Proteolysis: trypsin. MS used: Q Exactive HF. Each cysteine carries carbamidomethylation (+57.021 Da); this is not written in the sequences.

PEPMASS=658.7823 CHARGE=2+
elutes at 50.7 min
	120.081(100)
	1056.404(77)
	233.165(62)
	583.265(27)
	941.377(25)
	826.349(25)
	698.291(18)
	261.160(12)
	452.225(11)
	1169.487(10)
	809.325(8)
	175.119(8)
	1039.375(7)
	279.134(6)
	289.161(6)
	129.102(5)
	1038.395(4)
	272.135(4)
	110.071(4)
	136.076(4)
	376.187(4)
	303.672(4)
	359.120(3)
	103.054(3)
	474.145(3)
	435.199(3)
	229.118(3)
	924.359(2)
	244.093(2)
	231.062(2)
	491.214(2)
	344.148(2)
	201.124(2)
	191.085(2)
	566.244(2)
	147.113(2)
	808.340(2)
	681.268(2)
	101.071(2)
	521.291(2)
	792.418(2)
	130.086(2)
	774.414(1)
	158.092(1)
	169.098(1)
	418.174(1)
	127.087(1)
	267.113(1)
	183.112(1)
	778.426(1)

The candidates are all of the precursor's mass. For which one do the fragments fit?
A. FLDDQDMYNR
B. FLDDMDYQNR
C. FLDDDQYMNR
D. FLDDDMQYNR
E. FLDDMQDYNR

A - FLDDQDMYNR. Count of matched b and y ions: 12 for A, 9 for B, 10 for C, 10 for D and 10 for E.

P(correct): 99%
Interpreted peaks:
- y1, 175.119
- y2, 289.161
- y3, 452.225
- y4, 583.265
- y5, 698.291
- y6, 826.349
- y7, 941.377
- y8, 1056.404
- y9, 1169.487
- b2, 261.160
- b3, 376.187
- b4, 491.214
- y1-NH3, 158.092
- y2-NH3, 272.135
- y3-NH3, 435.199
- y4-NH3, 566.244
- y5-NH3, 681.268
- y6-H2O, 808.340
- y6-NH3, 809.325
- y7-NH3, 924.359
- y8-H2O, 1038.395
- y8-NH3, 1039.375
- a2, 233.165
- internal LD-CO, 201.124
- internal LD, 229.118
- internal DD, 231.062
- internal DQ, 244.093
- internal LDD, 344.148
- internal DDQ, 359.120
- internal DDQD, 474.145
- immonium Q, 101.071
- immonium F, 120.081
- immonium Y, 136.076